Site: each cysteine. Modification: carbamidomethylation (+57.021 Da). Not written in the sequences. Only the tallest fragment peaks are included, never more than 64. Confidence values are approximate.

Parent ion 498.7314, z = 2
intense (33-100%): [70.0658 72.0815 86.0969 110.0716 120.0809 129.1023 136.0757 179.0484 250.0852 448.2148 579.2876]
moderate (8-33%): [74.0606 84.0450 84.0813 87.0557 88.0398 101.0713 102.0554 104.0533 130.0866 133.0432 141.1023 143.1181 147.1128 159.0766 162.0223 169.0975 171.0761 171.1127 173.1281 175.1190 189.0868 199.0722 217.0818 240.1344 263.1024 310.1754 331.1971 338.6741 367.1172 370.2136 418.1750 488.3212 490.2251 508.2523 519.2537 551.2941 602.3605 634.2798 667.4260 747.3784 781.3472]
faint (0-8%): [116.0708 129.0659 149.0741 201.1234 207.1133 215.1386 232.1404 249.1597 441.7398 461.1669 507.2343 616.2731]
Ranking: {"HGAELAPAAC": "almost certain"}
PTMs: only the fixed ones; Theoretical neutral mass: 995.4495 Da; Precursor error: -1.2 ppm; Bonds covered: 5 of 9; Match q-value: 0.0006; From protein: Radial spokehead-like protein (GL50803_0016720, A8BE66); Protein positions: 349-358; Protein's organism: Giardia intestinalis; Neutral mass: 995.448 Da; Peptide ends: one end was not made by the enzyme; Order not fixed by the main ion series: H1-L5
Peak assignments: 70.0658 -> immonium P, 84.0450 -> immonium E-H2O, 86.0969 -> immonium L/I, 102.0554 -> immonium E, 110.0716 -> immonium H, 133.0432 -> immonium C(cam), 179.0484 -> y1, 240.1344 -> internal APA, 250.0852 -> y2, 338.6741 -> b7^2, 418.1750 -> y4, 508.2523 -> b5, 551.2941 -> a6, 579.2876 -> b6, 747.3784 -> b8

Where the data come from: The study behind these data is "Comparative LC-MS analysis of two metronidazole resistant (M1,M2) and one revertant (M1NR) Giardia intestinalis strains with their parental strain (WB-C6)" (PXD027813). Sample origin: Giardia lamblia ATCC 50803. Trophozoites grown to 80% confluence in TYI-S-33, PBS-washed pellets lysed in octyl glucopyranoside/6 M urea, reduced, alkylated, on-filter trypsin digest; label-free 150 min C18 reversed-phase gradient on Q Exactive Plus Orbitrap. The sample: material: trophozoite cells; medium: TYI-S-33; strain: WB-C6; genotype: parental, metronidazole sensitive. Proteins were subjected to digestion with trypsin. Instrument: Q Exactive Plus, HCD.